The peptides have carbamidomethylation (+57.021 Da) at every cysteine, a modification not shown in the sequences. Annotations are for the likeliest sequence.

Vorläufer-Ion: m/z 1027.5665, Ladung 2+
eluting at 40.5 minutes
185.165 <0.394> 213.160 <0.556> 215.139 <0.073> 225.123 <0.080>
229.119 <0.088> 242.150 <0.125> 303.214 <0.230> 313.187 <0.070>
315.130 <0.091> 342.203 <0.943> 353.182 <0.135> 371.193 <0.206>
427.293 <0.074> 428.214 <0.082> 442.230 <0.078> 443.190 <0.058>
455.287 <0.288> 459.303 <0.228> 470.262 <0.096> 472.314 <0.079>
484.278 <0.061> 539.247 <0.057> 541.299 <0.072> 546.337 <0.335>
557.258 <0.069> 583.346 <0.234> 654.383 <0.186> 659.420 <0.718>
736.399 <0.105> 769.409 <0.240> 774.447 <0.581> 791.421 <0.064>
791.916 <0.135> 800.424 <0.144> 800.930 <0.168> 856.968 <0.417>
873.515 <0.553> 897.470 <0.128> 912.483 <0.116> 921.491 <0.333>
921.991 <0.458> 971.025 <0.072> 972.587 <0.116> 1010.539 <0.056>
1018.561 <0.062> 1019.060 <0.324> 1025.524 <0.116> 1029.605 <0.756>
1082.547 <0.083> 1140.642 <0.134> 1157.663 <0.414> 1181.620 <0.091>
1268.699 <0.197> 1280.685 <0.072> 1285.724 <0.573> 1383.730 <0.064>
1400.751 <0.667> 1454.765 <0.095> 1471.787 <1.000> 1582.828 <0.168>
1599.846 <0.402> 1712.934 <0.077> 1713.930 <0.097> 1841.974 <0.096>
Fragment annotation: 303.214 is y2+, 459.303 is y4+, 546.337 is y5+, 659.420 is y6+, 774.447 is y7+, 873.515 is y8+, 972.587 is y9+, 1029.605 is y10+, 1157.663 is y11+, 1285.724 is y12+, 1400.751 is y13+, 1471.787 is y14+, 736.399 is y14++, 1599.846 is y15+, 800.424 is y15++, 1712.934 is y16+, 856.968 is y16++, 1841.974 is y17+, 921.491 is y17++, 971.025 is y18++, 213.160 is b2+, 342.203 is b3+, 455.287 is b4+, 583.346 is b5+, 654.383 is b6+, 769.409 is b7+, 897.470 is b8+, 1025.524 is b9+, 1082.547 is b10+, 1181.620 is b11+, 1280.685 is b12+, 1140.642 is y11-NH3+, 1268.699 is y12-NH3+, 1383.730 is y13-NH3+, 1454.765 is y14-NH3+, 1582.828 is y15-NH3+, 791.421 is y15-H2O++, 791.916 is y15-NH3++, 912.483 is y17-H2O++, 185.165 is a2+, 427.293 is a4+, 1018.561 is precursor-H2O++, 1019.060 is precursor-NH3++, 229.119 is int(VE), 242.150 is int(LQ), 313.187 is int(LQA), 315.130 is int(QAD), 353.182 is int(ELQ-H2O), 371.193 is int(ELQ), 428.214 is int(LQAD), 442.230 is int(ELQA), 443.190 is int(QADQ), 470.262 is int(VELQ), 800.930 is y15++ iso1, 921.991 is y17++ iso1, 1713.930 is y16+ iso1
Proposed peptide: LVELQADQQGVVDLSGVRK
Match probability: 0.99
Other possibilities: none
Mods: none; Chemical formula: C88H152N26O30; Calculated mass: 2053.1168 Da; Mass error: +0.8 ppm; Matched intensity: 96%; Bond coverage: 16 of 18; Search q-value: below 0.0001; Measured neutral mass: 2053.118 Da; Residues the ladder does not order: G16-V17, R18-K19

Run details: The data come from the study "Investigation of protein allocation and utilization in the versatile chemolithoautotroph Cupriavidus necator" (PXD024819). Material from Cupriavidus necator H16 was analysed. Recorded for this sample: strain: H16 (DSM 428); genome: GCA_000009285.2; material: whole cells; setting: chemostat steady state; medium: minimal medium, ammonium limitation (fructose carbon source); dilution rate: 0.25 per hour. The enzyme used for digestion was trypsin. Fragmentation: HCD; instrument: Q Exactive HF.